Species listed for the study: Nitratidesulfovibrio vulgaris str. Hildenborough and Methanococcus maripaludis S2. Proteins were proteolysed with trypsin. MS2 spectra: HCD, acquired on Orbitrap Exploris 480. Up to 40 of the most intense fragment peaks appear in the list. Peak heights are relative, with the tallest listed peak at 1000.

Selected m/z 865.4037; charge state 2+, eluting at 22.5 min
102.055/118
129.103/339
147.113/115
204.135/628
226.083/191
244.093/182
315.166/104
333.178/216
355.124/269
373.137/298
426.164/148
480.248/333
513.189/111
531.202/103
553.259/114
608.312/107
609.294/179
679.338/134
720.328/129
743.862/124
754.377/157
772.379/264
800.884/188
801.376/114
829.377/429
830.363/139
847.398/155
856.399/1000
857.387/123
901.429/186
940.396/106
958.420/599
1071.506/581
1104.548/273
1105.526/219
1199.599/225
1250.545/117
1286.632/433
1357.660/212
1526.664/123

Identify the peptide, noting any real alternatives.
ENEASKIEGYEFEGK [high, 99%]

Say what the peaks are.
102.055 = a_1, 129.103 = y_1-H2O, 147.113 = y_1, 204.135 = y_2, 226.083 = b_2-H2O, 244.093 = b_2, 315.166 = y_3-H2O, 333.178 = y_3, 355.124 = b_3-H2O, 373.137 = b_3, 426.164 = b_4-H2O, 480.248 = y_4, 513.189 = b_5-H2O, 531.202 = b_5, 609.294 = y_5, 679.338 = y_12(2+), 743.862 = y_13(2+), 754.377 = b_7-H2O, 772.379 = b_7, 800.884 = y_14(2+), 829.377 = y_7, 856.399 = precursor-H2O(2+), 901.429 = b_8, 940.396 = y_8-H2O, 958.420 = y_8, 1071.506 = y_9, 1199.599 = y_10, 1250.545 = b_11, 1286.632 = y_11, 1357.660 = y_12, 1526.664 = b_13